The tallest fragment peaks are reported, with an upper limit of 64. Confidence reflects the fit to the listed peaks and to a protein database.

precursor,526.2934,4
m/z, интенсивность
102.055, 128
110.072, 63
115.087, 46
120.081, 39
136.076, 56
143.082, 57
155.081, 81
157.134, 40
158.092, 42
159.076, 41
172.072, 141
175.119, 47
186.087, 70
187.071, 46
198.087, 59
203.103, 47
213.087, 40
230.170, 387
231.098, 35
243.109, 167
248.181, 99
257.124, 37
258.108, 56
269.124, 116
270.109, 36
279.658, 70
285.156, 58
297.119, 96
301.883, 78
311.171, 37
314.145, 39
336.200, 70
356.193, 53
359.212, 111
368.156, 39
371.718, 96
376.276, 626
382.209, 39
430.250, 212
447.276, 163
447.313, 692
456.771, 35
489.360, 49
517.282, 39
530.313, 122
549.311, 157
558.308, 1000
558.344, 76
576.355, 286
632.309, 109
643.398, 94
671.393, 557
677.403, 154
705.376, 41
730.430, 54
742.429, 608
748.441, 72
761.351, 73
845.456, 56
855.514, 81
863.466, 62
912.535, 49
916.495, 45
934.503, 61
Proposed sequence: [TMT6plex]-EAQLALGNAAADATEAK[TMT6plex] - 99%
PTMs: a TMT 6/10/11-plex tag on the N-terminus and a TMT 6/10/11-plex tag on K17
Error: +1.1 ppm
Intensity explained: 78%
Bonds covered: 14 of 16
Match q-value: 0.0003
Source protein: Laminin subunit gamma-1 (Lamc1, P02468)
Residues: 1405-1421
Neutral mass: 2101.144 Da
Residues the ladder does not order: N8-A10
Labelled peaks:
- 102.055: imm E
- 115.087: internal AA-CO
- 143.082: internal AA
- 158.092: internal NA-CO
- 159.076: internal AD-CO
- 172.072: internal GN
- 186.087: internal NA
- 187.071: internal AD
- 203.103: internal TE-CO
- 213.087: internal TE-H2O
- 230.170: cleaved tag
- 231.098: internal TE
- 243.109: internal GNA
- 257.124: internal NAA
- 258.108: internal AAD
- 285.156: internal LGN
- 314.145: internal GNAA
- 356.193: internal ALGN
- 359.212: b1+
- 376.276: y1+
- 430.250: b2+
- 447.313: y2+
- 530.313: a3+
- 558.308: b3+
- 558.344: y3-H2O+
- 576.355: y3+
- 643.398: a4+
- 671.393: b4+
- 677.403: y4+
- 730.430: y5-H2O+
- 742.429: b5+
- 748.441: y5+
- 845.456: y6-H2O+
- 855.514: b6+
- 863.466: y6+
- 912.535: b7+
- 916.495: y7-H2O+
- 934.503: y7+

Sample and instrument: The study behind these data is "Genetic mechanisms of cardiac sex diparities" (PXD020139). The biological source of the sample is Mus musculus. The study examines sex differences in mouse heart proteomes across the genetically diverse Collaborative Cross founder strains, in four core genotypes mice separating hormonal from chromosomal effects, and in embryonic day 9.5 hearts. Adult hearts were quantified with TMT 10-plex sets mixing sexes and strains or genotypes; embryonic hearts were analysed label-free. The sample: material: heart; mixed conditions: sexes and strains or genotypes in one TMT set; fraction: 3. enzyme=trypsin. Instrument: Q Exactive HF (fragmentation by HCD).